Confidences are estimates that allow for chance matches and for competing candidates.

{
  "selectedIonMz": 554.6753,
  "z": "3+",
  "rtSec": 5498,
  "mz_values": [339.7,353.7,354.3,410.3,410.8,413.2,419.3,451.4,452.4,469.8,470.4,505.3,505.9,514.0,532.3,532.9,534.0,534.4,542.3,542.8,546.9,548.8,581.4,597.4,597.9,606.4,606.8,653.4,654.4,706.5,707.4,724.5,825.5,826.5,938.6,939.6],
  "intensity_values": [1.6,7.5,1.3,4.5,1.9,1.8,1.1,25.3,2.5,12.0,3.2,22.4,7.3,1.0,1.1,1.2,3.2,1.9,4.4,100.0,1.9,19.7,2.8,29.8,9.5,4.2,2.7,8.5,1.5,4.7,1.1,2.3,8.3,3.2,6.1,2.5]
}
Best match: [TMTpro]-YLPFLATTK[TMTpro], firm, 99%
Calculated monoisotopic mass: 1661.0049 Da; Precursor mass error: -0.5 ppm; Explained intensity: 57%; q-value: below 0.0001; Neutral mass: 1661.004 Da; Residues whose order the peaks leave open: P3-F4
Fragment matches: {"353.7": "y4-H2O 2+", "410.3": "y5-H2O 2+", "451.4": "y1", "452.4": "y1 M+1", "469.8": "b5 2+", "505.3": "b6 2+", "548.8": "prec-H2O 3+", "581.4": "b2", "597.4": "b8-H2O 2+", "597.9": "y8 2+", "606.4": "b8 2+", "653.4": "y3", "654.4": "y3 M+1", "706.5": "y4-H2O", "707.4": "y4-H2O M+1", "724.5": "y4", "825.5": "b4", "826.5": "b4 M+1", "938.6": "b5", "939.6": "b5 M+1"}

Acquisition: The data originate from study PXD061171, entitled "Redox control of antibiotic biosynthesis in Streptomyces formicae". organism=Streptomyces formicae. Sample conditions: material: whole-cell biomass; medium: SFM agar; time: 5 days growth. Digestion was done with trypsin. MS/MS on Orbitrap Eclipse, fragmentation by CID. Fragment masses are of low resolution, good to about 0.5 m/z.